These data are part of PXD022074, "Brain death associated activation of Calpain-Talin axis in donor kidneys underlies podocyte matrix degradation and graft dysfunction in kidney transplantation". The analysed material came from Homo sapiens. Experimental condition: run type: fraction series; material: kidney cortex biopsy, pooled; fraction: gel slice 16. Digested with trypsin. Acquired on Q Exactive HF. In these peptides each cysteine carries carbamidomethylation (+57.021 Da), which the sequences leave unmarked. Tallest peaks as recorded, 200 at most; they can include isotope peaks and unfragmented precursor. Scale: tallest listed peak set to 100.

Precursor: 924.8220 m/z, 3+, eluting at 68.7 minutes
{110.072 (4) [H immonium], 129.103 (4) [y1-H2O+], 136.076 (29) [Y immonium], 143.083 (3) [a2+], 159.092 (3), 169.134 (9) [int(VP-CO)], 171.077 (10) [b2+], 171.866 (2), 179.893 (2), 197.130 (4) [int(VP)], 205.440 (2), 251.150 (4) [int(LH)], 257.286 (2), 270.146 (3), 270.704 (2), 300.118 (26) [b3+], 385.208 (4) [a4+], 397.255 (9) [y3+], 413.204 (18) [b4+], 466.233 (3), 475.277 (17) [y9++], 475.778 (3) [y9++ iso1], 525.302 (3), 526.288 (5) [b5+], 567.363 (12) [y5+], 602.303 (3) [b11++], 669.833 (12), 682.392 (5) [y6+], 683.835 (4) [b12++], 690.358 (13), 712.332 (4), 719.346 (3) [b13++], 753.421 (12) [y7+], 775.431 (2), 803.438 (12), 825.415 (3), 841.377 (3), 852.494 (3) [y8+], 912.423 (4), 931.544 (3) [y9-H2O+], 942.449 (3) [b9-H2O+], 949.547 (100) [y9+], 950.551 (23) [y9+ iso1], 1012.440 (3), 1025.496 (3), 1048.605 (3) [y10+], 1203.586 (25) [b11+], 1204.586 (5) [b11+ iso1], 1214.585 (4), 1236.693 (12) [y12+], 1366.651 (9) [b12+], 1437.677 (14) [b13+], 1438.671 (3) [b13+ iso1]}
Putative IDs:
1. [Acetyl]-GAEILADTFKDYAVSTVPVADGLHLK (0.85)
2. something else (0.15)
Molecular formula: C126H198N30O40
Precursor mass error: +2.2 ppm
Share of listed intensity explained: 82%
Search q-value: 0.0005
Protein's organism: Homo sapiens
Precursor neutral mass: 2771.444 Da
Order taken from the database: G1-A2, A6-D11, S15-T16, G22-L23, H24-K26